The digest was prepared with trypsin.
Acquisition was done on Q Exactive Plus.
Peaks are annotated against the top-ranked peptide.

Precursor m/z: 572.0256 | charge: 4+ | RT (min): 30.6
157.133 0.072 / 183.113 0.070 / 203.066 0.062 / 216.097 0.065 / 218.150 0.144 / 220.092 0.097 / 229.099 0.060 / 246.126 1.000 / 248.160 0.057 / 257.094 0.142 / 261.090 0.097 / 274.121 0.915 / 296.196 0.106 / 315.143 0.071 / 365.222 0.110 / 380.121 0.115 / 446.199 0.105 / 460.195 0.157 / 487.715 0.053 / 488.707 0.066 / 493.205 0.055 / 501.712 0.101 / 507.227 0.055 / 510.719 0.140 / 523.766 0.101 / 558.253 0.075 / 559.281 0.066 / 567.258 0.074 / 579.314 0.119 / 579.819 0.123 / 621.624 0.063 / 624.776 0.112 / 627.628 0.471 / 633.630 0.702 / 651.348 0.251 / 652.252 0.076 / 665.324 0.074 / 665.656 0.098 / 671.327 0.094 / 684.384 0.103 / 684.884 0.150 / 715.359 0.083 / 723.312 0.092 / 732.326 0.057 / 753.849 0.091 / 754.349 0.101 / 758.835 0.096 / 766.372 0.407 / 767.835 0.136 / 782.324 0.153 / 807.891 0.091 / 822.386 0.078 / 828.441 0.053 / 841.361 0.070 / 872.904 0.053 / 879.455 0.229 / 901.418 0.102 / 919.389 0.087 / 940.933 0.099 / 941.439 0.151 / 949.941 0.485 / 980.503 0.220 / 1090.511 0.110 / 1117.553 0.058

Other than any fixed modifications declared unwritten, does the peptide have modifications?
Yes, specifically carbamidomethylation on C2 and deamidation on N15.

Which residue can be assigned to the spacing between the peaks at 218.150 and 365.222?
The interval measures 147.072 and matches phenylalanine (F), residue mass 147.068.

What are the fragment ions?
183.113 -> y3^2 | 216.097 -> int GGT | 218.150 -> y2 | 246.126 -> a2 | 274.121 -> b2 | 365.222 -> y3 | 507.227 -> int PGTHN | 559.281 -> y11^2 | 633.630 -> y19^3 | 651.348 -> y7 | 671.327 -> y20^3 | 753.849 -> y15^2 | 754.349 -> y15^2+i | 766.372 -> y8 | 822.386 -> y16^2 | 872.904 -> y17^2 | 879.455 -> y9 | 901.418 -> y18^2 | 940.933 -> y19-H2O^2 | 941.439 -> y19-NH3^2 | 949.941 -> y19^2 | 980.503 -> y10 | 1117.553 -> y11

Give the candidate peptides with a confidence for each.
IC(+57.02)IPGTHNSGMHTLN(+0.98)GGTAFAK, very strong, 99%

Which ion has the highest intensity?
m/z: 246.126 | Ion: a2 | Description: the first 2 residues (IC), charge 1+, minus CO